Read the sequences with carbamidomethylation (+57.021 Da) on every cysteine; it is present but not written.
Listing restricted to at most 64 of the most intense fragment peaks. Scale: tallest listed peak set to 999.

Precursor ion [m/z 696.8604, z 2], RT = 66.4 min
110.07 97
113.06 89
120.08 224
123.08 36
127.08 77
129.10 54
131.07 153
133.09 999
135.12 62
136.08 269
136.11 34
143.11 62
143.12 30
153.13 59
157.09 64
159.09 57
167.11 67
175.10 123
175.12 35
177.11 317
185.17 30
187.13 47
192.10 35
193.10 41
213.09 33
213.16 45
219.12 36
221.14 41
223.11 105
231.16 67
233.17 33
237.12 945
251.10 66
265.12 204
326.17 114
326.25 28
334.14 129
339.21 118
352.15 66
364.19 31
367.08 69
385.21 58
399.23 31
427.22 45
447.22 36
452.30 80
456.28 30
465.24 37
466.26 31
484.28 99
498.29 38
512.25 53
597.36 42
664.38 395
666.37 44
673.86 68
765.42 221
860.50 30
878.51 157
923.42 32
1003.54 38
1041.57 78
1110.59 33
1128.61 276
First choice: TYSYLTPDLWK[Label:13C(6)]
Match confidence: firm
Other possibilities: none close
PTMs: a heavy SILAC label on K11
Elemental formula: C61[13C]6H95N13O19
Calculated mass: 1391.7068 Da
Mass error: -0.4 ppm
Source protein: Small ribosomal subunit protein uS5 (Rps2, P25444)
Species: Mus musculus
Observed mass: 1391.706 Da
Stretches of unproven order: T1-Y2, P7-D8
Peak annotations:
- 153.13: y1
- 339.21: y2
- 452.30: y3
- 664.38: y5
- 765.42: y6
- 878.51: y7
- 1041.57: y8
- 1128.61: y9
- 265.12: b2
- 352.15: b3
- 135.12: y1-H2O
- 136.11: y1-NH3
- 860.50: y7-H2O
- 1110.59: y9-H2O
- 334.14: b3-H2O
- 923.42: b8-H2O
- 237.12: a2
- 213.09: int. PD
- 223.11: int. YS-CO
- 251.10: int. YS
- 326.17: int. PDL
- 364.19: int. SYL
- 427.22: int. LTPD
- 465.24: int. SYLT
- 512.25: int. PDLW
- 136.08: immonium Y
- 159.09: immonium W

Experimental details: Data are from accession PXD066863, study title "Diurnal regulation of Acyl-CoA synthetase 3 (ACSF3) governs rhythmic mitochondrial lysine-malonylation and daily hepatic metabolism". Sample species: Mus musculus. Liver extracts in 8 M urea with inhibitors, mixed with heavy SILAC reference, reduced, alkylated, LysC/trypsin digested, HLB desalted; anti-malonyl-lysine immunoaffinity enrichment; nanoLC C18 90-min gradient on Orbitrap Exploris 480. Sample conditions: material: liver; genotype: Acsf3 knockdown (sh-Acsf3); time: 21 hour; extract: anti-malonyl-lysine antibody enrichment; spike-in: heavy SILAC liver reference mix. Enzyme used for proteolysis: trypsin. Setup: Orbitrap Exploris 480, HCD.